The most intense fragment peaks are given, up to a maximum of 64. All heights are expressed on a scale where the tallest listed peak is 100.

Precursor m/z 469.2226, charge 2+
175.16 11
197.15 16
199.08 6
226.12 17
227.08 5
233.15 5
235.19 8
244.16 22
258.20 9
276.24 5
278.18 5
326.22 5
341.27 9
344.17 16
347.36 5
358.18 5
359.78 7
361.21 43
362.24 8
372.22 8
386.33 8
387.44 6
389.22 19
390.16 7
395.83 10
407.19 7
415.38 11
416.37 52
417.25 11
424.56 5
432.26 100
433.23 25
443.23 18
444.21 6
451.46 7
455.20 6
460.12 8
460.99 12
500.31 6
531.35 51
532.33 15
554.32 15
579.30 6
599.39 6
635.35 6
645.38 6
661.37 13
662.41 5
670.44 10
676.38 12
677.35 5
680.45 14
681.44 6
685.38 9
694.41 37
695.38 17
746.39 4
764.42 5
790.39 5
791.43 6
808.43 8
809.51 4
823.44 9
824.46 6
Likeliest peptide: ENYVAGER
Reliability: 0.99
Not ruled out: n/a
Modifications: none; Formula: C39H60N12O15; Calculated monoisotopic mass: 936.4301 Da; Precursor error: +0.6 ppm; Share of listed intensity explained: 52%; Bond coverage: 6 of 7; Precursor neutral mass: 936.431 Da; Order taken from the database: G6-E7
Explained peaks:
ion	m/z
y1	175.16
b2-H2O	226.12
b2	244.16
y3-NH3	344.17
y3	361.21
y3 M+1	362.24
b3-H2O	389.22
b3	407.19
y4	432.26
y4 M+1	433.23
y5	531.35
y5 M+1	532.33
y6-H2O	676.38
y6	694.41
y6 M+1	695.38
b7-NH3	746.39
y7-H2O	790.39
y7-NH3	791.43
y7	808.43
y7 M+1	809.51

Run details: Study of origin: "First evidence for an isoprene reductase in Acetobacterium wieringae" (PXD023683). The sample: organism: enrichment culture (Acetobacterium wieringae and Comamonas sp.); material: cells; medium: H2/bicarbonate minimal medium; treatment: no isoprene; time: 10 days. Digest: trypsin. Fragmentation: HCD; instrument: Orbitrap Fusion Lumos. Fragments were measured at unit resolution, so match them within 0.5 m/z.